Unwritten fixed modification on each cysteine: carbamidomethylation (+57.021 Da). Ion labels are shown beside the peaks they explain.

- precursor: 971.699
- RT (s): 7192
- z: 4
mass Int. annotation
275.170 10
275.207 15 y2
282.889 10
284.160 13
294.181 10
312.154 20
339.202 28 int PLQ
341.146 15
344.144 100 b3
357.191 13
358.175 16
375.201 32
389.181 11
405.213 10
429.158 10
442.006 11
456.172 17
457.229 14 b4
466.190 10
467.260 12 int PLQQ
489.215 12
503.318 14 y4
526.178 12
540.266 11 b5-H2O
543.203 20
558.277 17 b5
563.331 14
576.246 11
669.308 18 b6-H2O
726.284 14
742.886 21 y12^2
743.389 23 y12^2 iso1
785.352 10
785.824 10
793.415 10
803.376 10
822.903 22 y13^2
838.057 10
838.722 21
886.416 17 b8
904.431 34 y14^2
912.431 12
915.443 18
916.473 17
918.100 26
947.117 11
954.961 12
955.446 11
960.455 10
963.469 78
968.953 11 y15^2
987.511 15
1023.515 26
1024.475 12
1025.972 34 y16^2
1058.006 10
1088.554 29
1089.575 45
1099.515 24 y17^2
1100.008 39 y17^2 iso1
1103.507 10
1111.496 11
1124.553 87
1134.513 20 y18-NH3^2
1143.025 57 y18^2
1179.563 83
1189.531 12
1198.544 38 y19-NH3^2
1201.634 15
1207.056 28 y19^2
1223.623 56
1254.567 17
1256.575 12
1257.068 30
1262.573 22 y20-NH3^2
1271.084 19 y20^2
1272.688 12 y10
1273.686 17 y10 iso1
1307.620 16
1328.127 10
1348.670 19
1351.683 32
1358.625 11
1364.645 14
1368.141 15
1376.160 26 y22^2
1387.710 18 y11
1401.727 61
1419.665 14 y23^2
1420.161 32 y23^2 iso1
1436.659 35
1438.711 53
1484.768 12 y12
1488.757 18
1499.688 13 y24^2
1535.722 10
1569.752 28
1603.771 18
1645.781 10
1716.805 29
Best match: DLDLTEQACSPLQQSFNEYCPDIQRQEDEVKK
Probability correct: 0.99
PTMs: only the fixed ones; Cleavages seen: 19 of 31; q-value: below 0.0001; Protein match: Envoplakin-like (LOC115575925, A0A671U1Y1); Residues: 671-702; Taxon: Sparus aurata; Order not fixed by the main ion series: D1-D3, E6-A8, P11-L12, I23-D28, E29-V30

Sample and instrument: The biological source of the sample is Sparus aurata. The sample: material: skin mucus; treatment: hypoxia. Peptides were generated by digestion with trypsin. Instrument = Q Exactive.